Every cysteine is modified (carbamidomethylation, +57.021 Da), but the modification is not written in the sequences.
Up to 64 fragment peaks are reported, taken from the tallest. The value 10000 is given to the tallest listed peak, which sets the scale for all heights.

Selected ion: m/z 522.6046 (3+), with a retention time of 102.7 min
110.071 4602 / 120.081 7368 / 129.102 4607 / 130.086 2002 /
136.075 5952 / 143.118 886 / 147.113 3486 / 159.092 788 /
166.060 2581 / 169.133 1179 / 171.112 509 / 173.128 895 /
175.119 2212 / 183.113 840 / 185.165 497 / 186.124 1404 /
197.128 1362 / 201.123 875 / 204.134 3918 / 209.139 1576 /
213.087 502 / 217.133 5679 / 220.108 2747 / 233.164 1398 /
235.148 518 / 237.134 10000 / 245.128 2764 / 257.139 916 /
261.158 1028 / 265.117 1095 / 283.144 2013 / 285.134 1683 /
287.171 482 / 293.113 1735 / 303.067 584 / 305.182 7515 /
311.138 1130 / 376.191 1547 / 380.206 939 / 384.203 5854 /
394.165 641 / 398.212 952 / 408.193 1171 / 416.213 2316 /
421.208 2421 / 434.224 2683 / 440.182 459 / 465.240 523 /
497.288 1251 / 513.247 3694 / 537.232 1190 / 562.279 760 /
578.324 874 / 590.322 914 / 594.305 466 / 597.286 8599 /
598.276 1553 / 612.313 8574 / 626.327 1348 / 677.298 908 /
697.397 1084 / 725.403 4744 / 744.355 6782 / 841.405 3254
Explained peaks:
mz,ion
147.113,y1 +K
204.134,y2 +G
305.182,y3 +T
434.224,y4 +E
597.286,y5 +Y
744.355,y6 +F
841.405,y7 +P
421.208,y7²⁺
237.134,b2 +VH
384.203,b3 +F
497.288,b4 +L
612.313,b5 +D
725.403,b6 +L
129.102,y1-H2O
130.086,y1-NH3
186.124,y2-H2O
287.171,y3-H2O
416.213,y4-H2O
594.305,b5-H2O
209.139,a2
217.133,PF-CO internal
233.164,FL-CO internal
245.128,PF internal
257.139,HF-CO internal
261.158,FL internal
265.117,YE-CO internal
283.144,FY-CO internal
285.134,HF internal
293.113,YE internal
311.138,FY internal
408.193,PFY internal
440.182,FYE internal
513.247,HFLD internal
537.232,PFYE internal
110.071,immonium H
120.081,immonium F
136.075,immonium Y
Match: VHFLDLPFYETGK (prob. 99%)
Modifications: none; Monoisotopic mass: 1564.7926 Da; Error: -0.4 ppm; Intensity explained: 81%; Backbone bonds with an ion: 11 of 12; Residues the ladder does not order: V1-H2

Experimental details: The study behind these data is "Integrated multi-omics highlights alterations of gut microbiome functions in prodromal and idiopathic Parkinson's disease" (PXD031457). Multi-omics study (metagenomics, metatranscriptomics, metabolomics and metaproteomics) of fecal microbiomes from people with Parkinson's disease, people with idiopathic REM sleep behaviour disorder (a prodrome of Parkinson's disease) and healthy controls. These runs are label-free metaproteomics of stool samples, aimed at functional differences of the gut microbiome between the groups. Sample details: organism: human gut metagenome; material: feces. Cleavage enzyme: trypsin. What were the spectra measured on? Q Exactive HF.